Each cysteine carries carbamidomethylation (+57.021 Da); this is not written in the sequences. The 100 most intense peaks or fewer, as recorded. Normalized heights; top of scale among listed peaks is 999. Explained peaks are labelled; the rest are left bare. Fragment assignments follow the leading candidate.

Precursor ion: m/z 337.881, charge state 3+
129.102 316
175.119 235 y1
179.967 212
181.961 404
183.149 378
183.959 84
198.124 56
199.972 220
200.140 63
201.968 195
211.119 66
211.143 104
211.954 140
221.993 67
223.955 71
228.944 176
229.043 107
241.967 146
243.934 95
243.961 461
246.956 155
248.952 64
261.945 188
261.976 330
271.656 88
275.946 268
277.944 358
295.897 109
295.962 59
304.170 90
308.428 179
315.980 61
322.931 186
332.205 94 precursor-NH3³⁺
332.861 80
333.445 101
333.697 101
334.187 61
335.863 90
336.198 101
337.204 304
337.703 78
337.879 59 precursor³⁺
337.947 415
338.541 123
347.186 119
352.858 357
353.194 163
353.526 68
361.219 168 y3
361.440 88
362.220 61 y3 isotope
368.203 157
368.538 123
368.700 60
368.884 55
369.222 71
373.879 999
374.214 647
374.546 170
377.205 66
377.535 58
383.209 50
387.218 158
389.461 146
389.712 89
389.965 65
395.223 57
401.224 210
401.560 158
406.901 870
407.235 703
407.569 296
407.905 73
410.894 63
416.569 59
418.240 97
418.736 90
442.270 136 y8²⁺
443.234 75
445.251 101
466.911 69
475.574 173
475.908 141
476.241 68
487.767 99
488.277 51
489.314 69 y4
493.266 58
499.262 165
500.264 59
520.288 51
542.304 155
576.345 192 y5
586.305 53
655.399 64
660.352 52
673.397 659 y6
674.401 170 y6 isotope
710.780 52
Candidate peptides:
- KPLPSKSVR - 85%
- something else - 15%
Modified residues: none
Calculated monoisotopic mass: 1010.6237 Da
Share of listed intensity explained: 11%
Backbone bonds with an ion: 6 of 8
Species: Homo sapiens
Precursor neutral mass: 1010.621 Da
Residues whose order the peaks leave open: P2-L3, S7-V8

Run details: The sample derives from Homo sapiens. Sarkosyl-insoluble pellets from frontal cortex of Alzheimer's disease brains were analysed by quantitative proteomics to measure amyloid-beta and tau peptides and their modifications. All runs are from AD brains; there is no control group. Sample conditions: material: frontal cortex; clinical group: Alzheimer's disease. Digestion of the proteins employed Lys-N. Fragmentation by HCD; spectra measured on Orbitrap Eclipse.